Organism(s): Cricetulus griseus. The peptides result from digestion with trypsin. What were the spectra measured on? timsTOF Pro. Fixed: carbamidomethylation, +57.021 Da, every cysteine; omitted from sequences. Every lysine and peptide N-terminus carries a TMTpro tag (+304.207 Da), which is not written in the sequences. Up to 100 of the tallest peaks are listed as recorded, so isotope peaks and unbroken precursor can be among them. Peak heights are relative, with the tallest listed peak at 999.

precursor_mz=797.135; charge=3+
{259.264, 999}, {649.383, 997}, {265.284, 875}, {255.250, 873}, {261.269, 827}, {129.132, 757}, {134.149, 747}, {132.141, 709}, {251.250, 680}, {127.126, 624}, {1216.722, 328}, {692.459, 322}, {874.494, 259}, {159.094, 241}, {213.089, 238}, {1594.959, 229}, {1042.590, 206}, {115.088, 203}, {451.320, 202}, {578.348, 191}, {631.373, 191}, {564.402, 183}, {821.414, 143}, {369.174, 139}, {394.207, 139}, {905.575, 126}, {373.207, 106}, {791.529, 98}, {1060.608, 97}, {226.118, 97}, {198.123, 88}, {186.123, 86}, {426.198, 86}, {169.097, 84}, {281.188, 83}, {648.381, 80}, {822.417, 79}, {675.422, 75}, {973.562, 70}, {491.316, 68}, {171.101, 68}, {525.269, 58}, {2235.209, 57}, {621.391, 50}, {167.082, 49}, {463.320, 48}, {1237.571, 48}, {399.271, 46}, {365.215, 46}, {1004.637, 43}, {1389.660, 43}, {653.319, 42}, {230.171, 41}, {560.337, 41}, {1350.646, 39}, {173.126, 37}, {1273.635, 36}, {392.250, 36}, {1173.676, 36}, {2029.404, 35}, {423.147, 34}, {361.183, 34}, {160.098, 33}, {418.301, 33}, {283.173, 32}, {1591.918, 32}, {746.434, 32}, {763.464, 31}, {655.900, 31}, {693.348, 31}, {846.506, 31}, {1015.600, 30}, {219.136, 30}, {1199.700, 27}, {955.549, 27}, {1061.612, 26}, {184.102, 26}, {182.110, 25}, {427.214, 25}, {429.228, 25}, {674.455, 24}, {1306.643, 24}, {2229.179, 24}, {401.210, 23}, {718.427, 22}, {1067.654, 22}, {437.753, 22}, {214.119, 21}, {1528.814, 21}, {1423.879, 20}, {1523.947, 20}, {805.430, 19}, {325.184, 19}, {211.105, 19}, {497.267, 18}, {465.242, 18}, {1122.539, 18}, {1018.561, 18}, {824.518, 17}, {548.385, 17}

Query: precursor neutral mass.
Neutral mass = 3 × (m/z − 1.00728) = 2388.383 Da.

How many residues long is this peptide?
17 residues.

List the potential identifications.
SVSAPQVSIPDVNVQLK
Reliability: 0.99
Alternatives: -

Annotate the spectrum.
451.32 is y1, 564.40 is y2, 692.46 is y3, 791.53 is y4, 905.58 is y5, 1004.64 is y6, 560.34 is y7^2+, 1216.72 is y8, 392.25 is b1, 491.32 is b2, 578.35 is b3, 649.38 is b4, 746.43 is b5, 874.49 is b6, 973.56 is b7, 1060.61 is b8, 1173.68 is b9, 674.46 is y3-H2O, 1199.70 is y8-NH3, 631.37 is b4-H2O, 955.55 is b7-H2O, 1042.59 is b8-H2O, 463.32 is a2, 621.39 is a4, 325.18 is internal PQV, 426.20 is internal PDVN, 525.27 is internal PDVNV, 127.13 is tag reporter, 129.13 is tag reporter, 132.14 is tag reporter, 134.15 is tag reporter, 1061.61 is b8 13C